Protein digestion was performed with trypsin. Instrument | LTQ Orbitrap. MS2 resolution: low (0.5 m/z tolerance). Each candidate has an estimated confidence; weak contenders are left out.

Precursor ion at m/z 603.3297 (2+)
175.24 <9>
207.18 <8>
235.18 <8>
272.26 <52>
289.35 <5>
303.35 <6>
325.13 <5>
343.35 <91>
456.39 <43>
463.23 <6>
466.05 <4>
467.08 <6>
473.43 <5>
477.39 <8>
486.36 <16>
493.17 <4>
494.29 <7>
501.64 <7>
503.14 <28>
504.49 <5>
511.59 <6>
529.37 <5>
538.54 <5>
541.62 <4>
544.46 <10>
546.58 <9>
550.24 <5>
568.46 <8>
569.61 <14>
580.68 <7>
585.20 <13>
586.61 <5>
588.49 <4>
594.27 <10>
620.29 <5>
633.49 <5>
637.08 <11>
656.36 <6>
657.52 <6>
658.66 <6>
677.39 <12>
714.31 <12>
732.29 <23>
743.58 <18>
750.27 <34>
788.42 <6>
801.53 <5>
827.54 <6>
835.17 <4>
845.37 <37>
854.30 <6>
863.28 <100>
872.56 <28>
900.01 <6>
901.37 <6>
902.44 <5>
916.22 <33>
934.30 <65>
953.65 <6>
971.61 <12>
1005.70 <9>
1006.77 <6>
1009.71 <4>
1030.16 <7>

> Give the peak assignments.
* 175.24 = y1
* 207.18 = a2
* 235.18 = b2
* 272.26 = y2
* 343.35 = y3
* 456.39 = y4
* 463.23 = b4
* 477.39 = y9-H2O 2+
* 486.36 = y9 2+
* 550.24 = b5
* 569.61 = y5
* 594.27 = parent-H2O 2+
* 656.36 = y6
* 732.29 = b7-H2O
* 743.58 = y7
* 750.27 = b7
* 863.28 = b8
* 872.56 = y8
* 934.30 = b9
* 953.65 = y9-H2O
* 971.61 = y9

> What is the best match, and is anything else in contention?
SFVESSLIAPR, probability 0.99

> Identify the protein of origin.
THO complex subunit 2 (P0413C03.13, Q5JLC8), residues 109 to 119; number of other genes with the same peptide: 2.